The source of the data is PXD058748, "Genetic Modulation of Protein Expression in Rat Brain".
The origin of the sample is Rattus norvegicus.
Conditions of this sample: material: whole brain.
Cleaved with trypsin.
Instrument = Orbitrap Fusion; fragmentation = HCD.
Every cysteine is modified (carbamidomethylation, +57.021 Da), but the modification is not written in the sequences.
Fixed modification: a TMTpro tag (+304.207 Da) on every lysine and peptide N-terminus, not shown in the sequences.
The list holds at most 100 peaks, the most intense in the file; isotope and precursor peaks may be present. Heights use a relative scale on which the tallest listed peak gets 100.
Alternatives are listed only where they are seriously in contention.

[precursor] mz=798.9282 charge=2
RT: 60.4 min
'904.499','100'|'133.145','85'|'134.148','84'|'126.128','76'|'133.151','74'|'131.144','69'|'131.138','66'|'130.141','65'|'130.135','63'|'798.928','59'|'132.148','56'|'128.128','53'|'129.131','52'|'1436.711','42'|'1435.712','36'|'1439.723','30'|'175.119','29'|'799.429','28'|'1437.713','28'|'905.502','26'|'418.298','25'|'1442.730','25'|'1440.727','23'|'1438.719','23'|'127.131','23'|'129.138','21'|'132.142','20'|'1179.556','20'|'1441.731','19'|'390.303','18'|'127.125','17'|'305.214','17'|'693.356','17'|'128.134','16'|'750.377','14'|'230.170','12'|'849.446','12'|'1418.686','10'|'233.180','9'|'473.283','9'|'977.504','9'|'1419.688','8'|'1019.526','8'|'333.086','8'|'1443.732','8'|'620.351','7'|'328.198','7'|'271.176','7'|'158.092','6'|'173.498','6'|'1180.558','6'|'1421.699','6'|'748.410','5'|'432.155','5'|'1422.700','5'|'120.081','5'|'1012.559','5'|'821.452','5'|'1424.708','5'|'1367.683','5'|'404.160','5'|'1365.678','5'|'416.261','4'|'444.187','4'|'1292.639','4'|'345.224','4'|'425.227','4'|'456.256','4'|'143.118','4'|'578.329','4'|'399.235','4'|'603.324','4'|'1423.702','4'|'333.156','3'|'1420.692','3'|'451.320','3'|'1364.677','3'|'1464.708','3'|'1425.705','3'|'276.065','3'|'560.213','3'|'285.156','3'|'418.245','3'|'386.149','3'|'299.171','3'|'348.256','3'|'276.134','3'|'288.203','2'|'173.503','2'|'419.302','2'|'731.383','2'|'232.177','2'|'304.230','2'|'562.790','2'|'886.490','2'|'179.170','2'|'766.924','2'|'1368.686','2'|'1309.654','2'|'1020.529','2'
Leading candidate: ICDGVQFGAGIR
How sure: 0.99
Modified residues: only the fixed ones; Calculated mass: 1595.8415 Da; Bonds covered: 11 of 11; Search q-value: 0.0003; Source protein: Sorting and assembly machinery component 50 homolog (Samm50, Q6AXV4); Protein positions: 456-467; Organism: Rattus norvegicus; Precursor neutral mass: 1595.842 Da
Fragment annotation:
904.499 y9
133.145 reporter
134.148 reporter
126.128 reporter
133.151 reporter
131.144 reporter
131.138 reporter
130.141 reporter
130.135 reporter
798.928 parent^2+
132.148 reporter
128.128 reporter
129.131 reporter
175.119 y1
799.429 parent^2+ M+1
905.502 y9 M+1
418.298 b1
127.131 reporter
129.138 reporter
132.142 reporter
1179.556 y11
390.303 a1
127.125 reporter
305.214 cleaved tag
693.356 b3
128.134 reporter
750.377 b4
849.446 b5
473.283 y5
977.504 b6
1019.526 y10
333.086 int(CDG)
620.351 y6
328.198 y3-NH3
271.176 y2-NH3
158.092 y1-NH3
1180.558 y11 M+1
748.410 y7
432.155 int(CDGV)
120.081 F immonium
821.452 a5
416.261 y4
345.224 y3
456.256 y5-NH3
578.329 b2
399.235 y4-NH3
603.324 y6-NH3
333.156 int(QFG)
276.065 int(CD)
285.156 int(GVQ)
299.171 int(GAGI)
276.134 int(QF)
288.203 y2
419.302 b1 M+1
731.383 y7-NH3
1309.654 b10
1020.529 y10 M+1